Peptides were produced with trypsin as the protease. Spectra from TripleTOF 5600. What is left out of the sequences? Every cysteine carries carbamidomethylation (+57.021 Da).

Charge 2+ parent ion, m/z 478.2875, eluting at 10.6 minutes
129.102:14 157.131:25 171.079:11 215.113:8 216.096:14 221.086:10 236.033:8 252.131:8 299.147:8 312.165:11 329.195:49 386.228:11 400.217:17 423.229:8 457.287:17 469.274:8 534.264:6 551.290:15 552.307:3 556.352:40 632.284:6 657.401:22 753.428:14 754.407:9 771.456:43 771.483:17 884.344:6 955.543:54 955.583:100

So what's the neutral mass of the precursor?
Mass (neutral) 954.560 Da, computed as (m/z − 1.00728) × 2.

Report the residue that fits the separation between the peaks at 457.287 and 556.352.
The residue matching the gap of 99.065 is valine (V), residue mass 99.068.

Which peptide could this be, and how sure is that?
- AINTVKPGR: very strong

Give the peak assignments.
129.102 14 ?
157.131 25 a2
171.079 11 ?
215.113 8 y2-17
216.096 14 internal NT
221.086 10 ?
236.033 8 ?
252.131 8 ?
299.147 8 ?
312.165 11 y3-17
329.195 49 y3
386.228 11 y7(2+)
400.217 17 b4
423.229 8 ?
457.287 17 y4
469.274 8 parent-18(2+)
534.264 6 ?
551.290 15 ?
552.307 3 ?
556.352 40 y5
632.284 6 ?
657.401 22 y6
753.428 14 y7-18
754.407 9 y7-17
771.456 43 y7
771.483 17 ?
884.344 6 ?
955.543 54 ?
955.583 100 ?